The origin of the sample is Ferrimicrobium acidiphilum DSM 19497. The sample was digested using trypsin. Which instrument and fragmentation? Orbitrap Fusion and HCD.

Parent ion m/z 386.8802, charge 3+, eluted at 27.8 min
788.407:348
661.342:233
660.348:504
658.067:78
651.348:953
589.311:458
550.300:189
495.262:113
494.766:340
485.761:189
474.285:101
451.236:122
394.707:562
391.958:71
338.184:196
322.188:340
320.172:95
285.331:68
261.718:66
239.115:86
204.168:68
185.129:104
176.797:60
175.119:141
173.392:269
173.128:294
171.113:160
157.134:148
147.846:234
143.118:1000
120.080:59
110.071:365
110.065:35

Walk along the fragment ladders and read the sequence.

Neutral mass 1157.619 Da (precursor m/z 386.8802, 3+).

We read the y series from the C-terminus, starting from water plus a proton (19.018):
y1 175.119: +156.101 = R
y2 322.188: +147.069 = F
y3 451.236: +129.048 = E
y4 550.300: +99.064 = V
y5 651.348: +101.048 = T
y6 788.407: +137.059 = H
From the last y ion to the intact peptide (MH+): 370.22 = an open gap

These singly charged ions give only part of the sequence: {370.22}HTVEFR.

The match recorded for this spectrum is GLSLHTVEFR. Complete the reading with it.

GLSL weighs 370.222, for the gap of 370.22.
Whole peptide: calculated 1157.619 Da, measured 1157.619.

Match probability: 99%
Fragment ions: 175.12 (y1) | 322.19 (y2) | 451.24 (y3) | 550.30 (y4) | 651.35 (y5) | 788.41 (y6) | 394.71 (y6^2) | 494.77 (y8^2) | 171.11 (b2) | 485.76 (y8-H2O^2) | 143.12 (a2) | 239.12 (HT internal) | 320.17 (SLH-H2O internal) | 338.18 (SLH internal) | 110.07 (immonium H) | 120.08 (immonium F)